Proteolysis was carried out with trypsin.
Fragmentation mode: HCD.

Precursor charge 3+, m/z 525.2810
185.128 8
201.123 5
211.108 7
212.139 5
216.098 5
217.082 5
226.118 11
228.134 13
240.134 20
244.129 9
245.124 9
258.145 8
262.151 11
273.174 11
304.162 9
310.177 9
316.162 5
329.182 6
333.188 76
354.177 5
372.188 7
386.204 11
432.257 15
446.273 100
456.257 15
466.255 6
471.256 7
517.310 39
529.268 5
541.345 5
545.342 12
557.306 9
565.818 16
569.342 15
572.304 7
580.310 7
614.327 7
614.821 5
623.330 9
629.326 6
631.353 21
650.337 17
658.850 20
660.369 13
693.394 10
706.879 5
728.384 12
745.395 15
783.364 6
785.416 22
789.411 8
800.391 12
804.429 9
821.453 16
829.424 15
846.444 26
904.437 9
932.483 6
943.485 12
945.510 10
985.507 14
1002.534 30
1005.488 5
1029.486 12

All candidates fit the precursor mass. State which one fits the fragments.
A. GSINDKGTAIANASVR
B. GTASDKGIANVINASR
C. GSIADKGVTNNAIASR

Answer: C, GSIADKGVTNNAIASR. The b and y ion matches total 4 for A, 2 for B and 18 for C.

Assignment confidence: firm
Peak labels: 262.151 (y2+); 333.188 (y3+); 446.273 (y4+); 517.310 (y5+); 631.353 (y6+); 745.395 (y7+); 846.444 (y8+); 945.510 (y9+); 1002.534 (y10+); 565.818 (y11++); 623.330 (y12++); 658.850 (y13++); 258.145 (b3+); 329.182 (b4+); 572.304 (b6+); 629.326 (b7+); 943.485 (b10+); 529.268 (b11++); 245.124 (y2-NH3+); 316.162 (y3-NH3+); 614.327 (y6-NH3+); 829.424 (y8-NH3+); 985.507 (y10-NH3+); 557.306 (y11-NH3++); 614.821 (y12-NH3++); 650.337 (y13-NH3++); 706.879 (y14-NH3++); 240.134 (b3-H2O+); 185.128 (IA internal); 201.123 (SI internal); 216.098 (TN internal); 244.129 (DK internal); 372.188 (ADKG internal)